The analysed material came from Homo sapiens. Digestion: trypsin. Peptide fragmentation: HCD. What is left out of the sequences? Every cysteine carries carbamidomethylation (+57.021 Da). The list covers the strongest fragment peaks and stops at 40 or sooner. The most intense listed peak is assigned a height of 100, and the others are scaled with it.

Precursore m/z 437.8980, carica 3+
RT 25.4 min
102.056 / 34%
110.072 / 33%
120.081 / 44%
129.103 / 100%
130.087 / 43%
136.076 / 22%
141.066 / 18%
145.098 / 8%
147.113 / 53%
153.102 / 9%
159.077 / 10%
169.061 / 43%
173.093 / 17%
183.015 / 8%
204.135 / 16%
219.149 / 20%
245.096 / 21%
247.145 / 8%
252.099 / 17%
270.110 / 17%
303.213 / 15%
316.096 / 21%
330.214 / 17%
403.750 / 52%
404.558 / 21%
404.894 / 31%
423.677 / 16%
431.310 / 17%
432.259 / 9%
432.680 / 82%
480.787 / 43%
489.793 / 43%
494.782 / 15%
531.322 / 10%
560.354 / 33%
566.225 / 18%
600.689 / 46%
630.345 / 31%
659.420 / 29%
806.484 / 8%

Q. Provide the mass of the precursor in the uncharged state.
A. Evaluating 3 × (m/z − 1.00728) gives 1310.672 Da.

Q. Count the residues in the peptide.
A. 11 residues in total.

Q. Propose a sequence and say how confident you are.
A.
- EGM(+15.99)TAFVEKRK (99%)

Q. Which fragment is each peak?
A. a1 at 102.056, immonium F at 120.081, y1-H2O at 129.103, y1-NH3 at 130.087, internal TA-CO at 145.098, y1 at 147.113, a2 at 159.077, b2-H2O at 169.061, internal TA at 173.093, internal FV-CO at 219.149, internal FV at 247.145, b3-CH4SO at 270.110, y2 at 303.213, b3-H2O at 316.096, y5(2+) at 330.214, y6(2+) at 403.750, y3 at 431.310, y8-H2O(2+) at 480.787, y8(2+) at 489.793, y4 at 560.354, y5 at 659.420, y6 at 806.484